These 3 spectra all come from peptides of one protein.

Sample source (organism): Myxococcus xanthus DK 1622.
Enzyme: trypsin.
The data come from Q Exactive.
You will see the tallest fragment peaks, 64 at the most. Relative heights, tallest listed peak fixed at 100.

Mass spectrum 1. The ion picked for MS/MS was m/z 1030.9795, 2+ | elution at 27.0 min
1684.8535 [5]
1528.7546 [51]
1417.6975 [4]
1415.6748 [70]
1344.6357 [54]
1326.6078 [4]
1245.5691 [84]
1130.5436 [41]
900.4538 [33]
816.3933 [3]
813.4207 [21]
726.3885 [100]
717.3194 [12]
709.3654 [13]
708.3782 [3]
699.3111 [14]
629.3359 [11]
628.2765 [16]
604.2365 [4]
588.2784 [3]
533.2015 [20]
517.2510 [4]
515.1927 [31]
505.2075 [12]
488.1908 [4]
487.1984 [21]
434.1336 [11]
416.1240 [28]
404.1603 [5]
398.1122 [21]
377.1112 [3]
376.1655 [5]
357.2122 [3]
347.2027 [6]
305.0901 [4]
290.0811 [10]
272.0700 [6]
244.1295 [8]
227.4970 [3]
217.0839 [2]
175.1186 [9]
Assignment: EC[+57.0215]SGVLAVDTESSPPGQTAR
Estimated confidence: confident, 99%
Lower-ranked matches: none
Peak labels: 175.1186 = y1 | 217.0839 = internal-DT | 244.1295 = internal-SGV | 272.0700 = b2-H2O | 290.0811 = b2 | 305.0901 = internal-C[+57.0215]SG | 347.2027 = y3 | 357.2122 = internal-SGVL | 377.1112 = b3 | 404.1603 = internal-C[+57.0215]SGV | 416.1240 = b4-H2O | 434.1336 = b4 | 505.2075 = a5 | 515.1927 = b5-H2O | 533.2015 = b5 | 628.2765 = b6-H2O | 629.3359 = y6 | 699.3111 = b7-H2O | 708.3782 = y7-H2O | 709.3654 = y7-NH3 | 717.3194 = b7 | 726.3885 = y7 | 813.4207 = y8 | 816.3933 = b8 | 900.4538 = y9 | 1130.5436 = y11 | 1245.5691 = y12 | 1344.6357 = y13 | 1415.6748 = y14 | 1528.7546 = y15 | 1684.8535 = y17

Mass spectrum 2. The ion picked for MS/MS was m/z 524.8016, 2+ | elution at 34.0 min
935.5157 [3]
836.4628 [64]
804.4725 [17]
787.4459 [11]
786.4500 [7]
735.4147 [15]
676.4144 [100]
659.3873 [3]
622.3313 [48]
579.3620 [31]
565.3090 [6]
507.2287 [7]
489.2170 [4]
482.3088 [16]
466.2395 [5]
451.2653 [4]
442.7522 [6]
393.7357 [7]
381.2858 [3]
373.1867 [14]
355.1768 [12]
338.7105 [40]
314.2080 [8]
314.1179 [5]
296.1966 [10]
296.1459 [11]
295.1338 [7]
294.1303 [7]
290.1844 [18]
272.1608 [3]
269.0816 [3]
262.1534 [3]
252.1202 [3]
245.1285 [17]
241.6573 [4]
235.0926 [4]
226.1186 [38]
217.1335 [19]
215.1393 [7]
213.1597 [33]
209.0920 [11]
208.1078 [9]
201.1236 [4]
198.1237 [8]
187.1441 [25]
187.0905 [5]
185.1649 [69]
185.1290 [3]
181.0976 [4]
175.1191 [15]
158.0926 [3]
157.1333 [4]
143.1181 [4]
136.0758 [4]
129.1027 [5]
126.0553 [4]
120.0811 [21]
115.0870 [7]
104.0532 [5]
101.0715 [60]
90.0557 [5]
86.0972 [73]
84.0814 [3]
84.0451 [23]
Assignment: FPQPPPPLR
Estimated confidence: confident, 99%
Lower-ranked matches: none
Peak labels: 84.0451 = imm Q-NH3 | 86.0972 = imm L/I | 101.0715 = imm Q | 120.0811 = imm F | 158.0926 = y1-NH3 | 175.1191 = y1 | 198.1237 = internal-PQ-CO | 217.1335 = a2 | 226.1186 = internal-PQ | 241.6573 = y4(2+) | 245.1285 = b2 | 290.1844 = y5(2+) | 338.7105 = y6(2+) | 355.1768 = b3-H2O | 373.1867 = b3 | 442.7522 = y8-NH3(2+) | 451.2653 = y8(2+) | 482.3088 = y4 | 579.3620 = y5 | 659.3873 = y6-NH3 | 676.4144 = y6 | 787.4459 = y7-NH3 | 804.4725 = y7
Probably mixed in: LVTLGVQYR, charge 2, m/z 524.81; its peaks: 213.1597 = b2 | 314.2080 = b3 | 466.2395 = y3 | 565.3090 = y4 | 622.3313 = y5 | 735.4147 = y6 | 836.4628 = y7

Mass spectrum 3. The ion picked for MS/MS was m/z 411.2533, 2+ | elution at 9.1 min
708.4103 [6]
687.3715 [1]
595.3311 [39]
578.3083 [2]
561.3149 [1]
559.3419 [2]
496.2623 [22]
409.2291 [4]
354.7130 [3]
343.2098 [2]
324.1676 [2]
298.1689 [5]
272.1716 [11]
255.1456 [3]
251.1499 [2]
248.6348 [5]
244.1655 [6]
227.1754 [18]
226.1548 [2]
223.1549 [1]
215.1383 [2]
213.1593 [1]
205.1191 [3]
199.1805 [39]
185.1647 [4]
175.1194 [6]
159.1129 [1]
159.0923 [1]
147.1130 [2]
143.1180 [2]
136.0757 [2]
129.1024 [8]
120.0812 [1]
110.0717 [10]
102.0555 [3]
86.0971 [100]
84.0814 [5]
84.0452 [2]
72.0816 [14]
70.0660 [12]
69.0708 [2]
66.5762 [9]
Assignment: LLVSHPR
Estimated confidence: confident, 99%
Lower-ranked matches: none
Peak labels: 70.0660 = imm P | 72.0816 = imm V | 86.0971 = imm L/I | 110.0717 = imm H | 175.1194 = y1 | 185.1647 = internal-LV-CO | 199.1805 = a2 | 213.1593 = internal-LV | 227.1754 = b2 | 248.6348 = y4(2+) | 255.1456 = y2-NH3 | 272.1716 = y2 | 298.1689 = y5(2+) | 324.1676 = internal-VSH | 354.7130 = y6(2+) | 409.2291 = y3 | 496.2623 = y4 | 578.3083 = y5-NH3 | 595.3311 = y5 | 708.4103 = y6

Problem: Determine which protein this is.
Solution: Lipoprotein (MXAN_3103, Q1D7R7).

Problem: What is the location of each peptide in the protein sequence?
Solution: LLVSHPR (274-280), ECSGVLAVDTESSPPGQTAR (309-328), FPQPPPPLR (595-603).

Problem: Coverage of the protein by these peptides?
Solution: Of the 694 residues in the protein, the peptides cover 36, or 5%.